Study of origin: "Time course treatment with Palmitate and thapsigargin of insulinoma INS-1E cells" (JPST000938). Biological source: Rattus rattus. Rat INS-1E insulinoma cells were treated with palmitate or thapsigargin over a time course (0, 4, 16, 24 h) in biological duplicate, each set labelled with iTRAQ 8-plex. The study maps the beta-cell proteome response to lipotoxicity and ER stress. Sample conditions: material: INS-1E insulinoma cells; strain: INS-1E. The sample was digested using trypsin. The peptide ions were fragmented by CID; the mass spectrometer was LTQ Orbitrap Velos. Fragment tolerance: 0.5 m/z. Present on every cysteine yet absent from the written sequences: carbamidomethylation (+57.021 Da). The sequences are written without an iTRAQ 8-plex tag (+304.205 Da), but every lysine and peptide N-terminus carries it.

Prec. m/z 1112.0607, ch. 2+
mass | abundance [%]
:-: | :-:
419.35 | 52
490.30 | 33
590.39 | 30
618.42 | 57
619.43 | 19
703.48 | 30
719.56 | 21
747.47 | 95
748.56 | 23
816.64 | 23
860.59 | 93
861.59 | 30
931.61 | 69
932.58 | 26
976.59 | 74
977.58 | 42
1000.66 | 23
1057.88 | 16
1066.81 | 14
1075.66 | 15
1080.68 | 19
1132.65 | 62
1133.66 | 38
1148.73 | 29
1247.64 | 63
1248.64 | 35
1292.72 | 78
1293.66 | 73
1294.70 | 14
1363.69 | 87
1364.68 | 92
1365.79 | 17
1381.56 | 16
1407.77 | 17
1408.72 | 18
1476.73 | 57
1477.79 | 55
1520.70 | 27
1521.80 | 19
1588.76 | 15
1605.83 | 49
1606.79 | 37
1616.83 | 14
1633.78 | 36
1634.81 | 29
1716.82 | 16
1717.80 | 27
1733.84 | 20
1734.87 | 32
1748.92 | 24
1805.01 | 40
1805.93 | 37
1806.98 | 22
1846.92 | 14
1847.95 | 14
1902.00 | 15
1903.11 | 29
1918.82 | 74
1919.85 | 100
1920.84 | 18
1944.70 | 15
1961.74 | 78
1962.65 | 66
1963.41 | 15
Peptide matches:
- NAQELACGVCLLNVDSR	99%
Modified residues: only the fixed ones
Elemental formula: C84[13C]7H155N28[15N]O31S2
Calculated mass: 2222.1090 Da
Bonds covered: 13 of 16
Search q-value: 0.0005
Source protein: Synergin gamma (Synrg, Q9JKC9)
Location: 1256-1272
Neutral mass: 2222.107 Da
Residues whose order the peaks leave open: N13-V14, D15-R17
Matched peaks:
747.47,b4
860.59,b5
1364.68,y12+i
1363.69,y12
1292.72,y11
976.59,y8
1293.66,y11+i
931.61,b6
1247.64,b9
1132.65,y10
1476.73,y13
618.42,b3
1477.79,y13+i
419.35,b1
1605.83,y14
977.58,y8+i
1805.01,y16
1133.66,y10+i
1606.79,y14+i
1805.93,y16+i
1633.78,b12
1248.64,b9+i
490.30,b2
590.39,y5 or a3
861.59,b5+i
703.48,y6
1148.73,b8
1634.81,b12+i
1520.70,b11
932.58,b6+i
748.56,b4+i
816.64,y7
719.56,a4
1733.84,y15
1521.80,b11+i
619.43,b3+i
1408.72,b10+i
1407.77,b10
1716.82,y15-NH3
1588.76,y14-NH3
1075.66,y9
1847.95,b14+i
1616.83,b12-NH3
1846.92,b14